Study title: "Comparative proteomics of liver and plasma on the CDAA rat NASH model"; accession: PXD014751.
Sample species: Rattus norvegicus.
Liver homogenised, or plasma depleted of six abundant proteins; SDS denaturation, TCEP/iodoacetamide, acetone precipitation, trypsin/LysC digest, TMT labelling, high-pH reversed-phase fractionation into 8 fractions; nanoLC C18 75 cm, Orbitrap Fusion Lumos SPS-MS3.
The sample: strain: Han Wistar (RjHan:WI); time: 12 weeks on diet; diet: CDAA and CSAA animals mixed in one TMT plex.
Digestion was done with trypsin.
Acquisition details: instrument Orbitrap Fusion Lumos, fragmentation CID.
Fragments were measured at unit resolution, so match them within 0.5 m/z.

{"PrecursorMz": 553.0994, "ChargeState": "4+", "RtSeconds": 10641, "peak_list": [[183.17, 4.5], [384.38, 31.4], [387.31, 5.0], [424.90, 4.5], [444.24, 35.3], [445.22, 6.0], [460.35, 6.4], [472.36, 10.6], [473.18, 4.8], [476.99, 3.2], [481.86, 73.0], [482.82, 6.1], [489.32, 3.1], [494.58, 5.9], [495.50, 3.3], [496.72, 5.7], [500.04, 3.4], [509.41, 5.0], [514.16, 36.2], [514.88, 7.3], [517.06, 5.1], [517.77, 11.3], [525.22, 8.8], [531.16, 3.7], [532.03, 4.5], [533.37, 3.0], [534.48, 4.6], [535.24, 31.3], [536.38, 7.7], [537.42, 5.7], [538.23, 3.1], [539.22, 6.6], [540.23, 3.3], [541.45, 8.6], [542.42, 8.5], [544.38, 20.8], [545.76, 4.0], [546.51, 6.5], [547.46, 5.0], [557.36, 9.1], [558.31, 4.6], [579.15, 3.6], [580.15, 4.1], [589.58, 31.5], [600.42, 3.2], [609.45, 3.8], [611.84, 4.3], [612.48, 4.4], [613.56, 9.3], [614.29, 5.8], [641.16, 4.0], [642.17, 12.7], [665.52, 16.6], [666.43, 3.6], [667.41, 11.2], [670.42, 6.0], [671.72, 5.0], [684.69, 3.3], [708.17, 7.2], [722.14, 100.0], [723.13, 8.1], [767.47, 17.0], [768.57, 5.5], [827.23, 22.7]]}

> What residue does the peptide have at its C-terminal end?
Residue: arginine (R).

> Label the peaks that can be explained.
b9²⁺ 722.14 | b9³⁺ 481.86 | b10³⁺ 514.16 | y4 444.24 | b12³⁺ 589.58 | y7²⁺ 384.38 | b11²⁺ 827.23 | y7 767.47 | b8²⁺ 665.52 | y5 557.36 | y6 670.42 | y7 M+1 768.57 | y3 387.31

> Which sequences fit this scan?
(+229.16)-RSK(+229.16)AEELGLPILGVLR
Match confidence: near certain, 99%

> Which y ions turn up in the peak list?
y3, y4, y5, y6 and y7.